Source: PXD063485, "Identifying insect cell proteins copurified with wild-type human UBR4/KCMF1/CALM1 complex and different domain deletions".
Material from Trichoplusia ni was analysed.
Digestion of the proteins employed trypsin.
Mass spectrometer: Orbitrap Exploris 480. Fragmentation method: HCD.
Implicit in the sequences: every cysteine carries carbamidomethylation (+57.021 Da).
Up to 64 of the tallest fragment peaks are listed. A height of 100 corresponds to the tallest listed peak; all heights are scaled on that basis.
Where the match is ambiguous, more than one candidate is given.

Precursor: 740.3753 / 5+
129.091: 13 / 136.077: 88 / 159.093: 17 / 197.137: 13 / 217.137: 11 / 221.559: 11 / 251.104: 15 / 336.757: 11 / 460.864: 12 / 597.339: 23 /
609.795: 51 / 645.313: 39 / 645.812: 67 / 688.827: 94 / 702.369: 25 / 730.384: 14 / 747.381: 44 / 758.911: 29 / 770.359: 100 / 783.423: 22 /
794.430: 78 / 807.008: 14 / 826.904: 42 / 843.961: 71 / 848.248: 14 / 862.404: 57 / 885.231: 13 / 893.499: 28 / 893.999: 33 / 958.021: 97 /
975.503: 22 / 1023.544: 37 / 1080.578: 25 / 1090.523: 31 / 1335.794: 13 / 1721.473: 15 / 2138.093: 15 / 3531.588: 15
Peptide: KGNSPLWLAANGGHLAVVEMLYSAGADIDSQDNRK
Confidence in the match: 99%
Modified residues: none
Calculated mass: 3696.8318 Da
Precursor mass error: +2.2 ppm
Intensity explained: 79%
Cleavages seen: 17 of 34
Protein match: Ankyrin repeat domain-containing protein 17 isoform X1 (LOC113496677, A0A7E5VUF2)
Observed mass: 3696.840 Da
Stretches of unproven order: K1-L6, L8-H14, G25-A26, S30-K35
Fragment matches:
136.077,imm(Y)
159.093,imm(W)
251.104,int YS
597.339,b6
609.795,y11^2
645.313,y12^2
688.827,y13^2
702.369,b14^2
747.381,y6
758.911,b15^2
770.359,y14^2
783.423,b7
794.430,b16^2
826.904,y15^2
843.961,b17^2
862.404,y7
893.499,b18^2
893.999,b18^2 isotope
958.021,b19^2
975.503,y8
1023.544,b20^2
1090.523,y9